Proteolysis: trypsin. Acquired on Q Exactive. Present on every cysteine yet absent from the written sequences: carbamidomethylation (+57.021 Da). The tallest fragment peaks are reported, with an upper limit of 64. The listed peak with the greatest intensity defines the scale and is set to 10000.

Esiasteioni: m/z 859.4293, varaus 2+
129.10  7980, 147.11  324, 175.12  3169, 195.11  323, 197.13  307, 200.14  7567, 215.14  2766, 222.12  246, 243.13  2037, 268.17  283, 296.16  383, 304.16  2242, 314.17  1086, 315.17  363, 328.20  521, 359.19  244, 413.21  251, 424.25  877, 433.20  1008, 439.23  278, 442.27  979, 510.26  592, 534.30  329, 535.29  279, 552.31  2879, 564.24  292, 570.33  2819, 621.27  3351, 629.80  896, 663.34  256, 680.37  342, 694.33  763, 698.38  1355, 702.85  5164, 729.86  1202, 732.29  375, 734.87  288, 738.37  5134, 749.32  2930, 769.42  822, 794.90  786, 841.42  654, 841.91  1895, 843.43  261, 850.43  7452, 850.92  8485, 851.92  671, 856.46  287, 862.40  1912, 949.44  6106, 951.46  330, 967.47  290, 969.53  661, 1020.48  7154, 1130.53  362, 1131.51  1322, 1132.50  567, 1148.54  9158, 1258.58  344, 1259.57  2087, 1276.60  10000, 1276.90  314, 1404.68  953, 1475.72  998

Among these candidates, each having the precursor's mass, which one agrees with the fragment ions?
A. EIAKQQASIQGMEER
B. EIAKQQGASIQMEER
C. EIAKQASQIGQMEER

The answer is EIAKQQASIQGMEER, option A.

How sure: 99%
Peak assignments: 175.12 y1, 304.16 y2, 433.20 y3, 564.24 y4, 621.27 y5, 749.32 y6, 862.40 y7, 949.44 y8, 1020.48 y9, 1148.54 y10, 1276.60 y11, 1404.68 y12, 702.85 y12^2, 1475.72 y13, 738.37 y13^2, 794.90 y14^2, 243.13 b2, 314.17 b3, 442.27 b4, 570.33 b5, 698.38 b6, 769.42 b7, 856.46 b8, 969.53 b9, 732.29 y6-NH3, 1130.53 y10-H2O, 1131.51 y10-NH3, 1258.58 y11-H2O, 1259.57 y11-NH3, 629.80 y11-H2O^2, 694.33 y12-NH3^2, 729.86 y13-NH3^2, 296.16 b3-H2O, 424.25 b4-H2O, 552.31 b5-H2O, 680.37 b6-H2O, 215.14 a2, 850.43 prec-H2O^2, 850.92 prec-NH3^2, 200.14 AK internal, 328.20 AKQ internal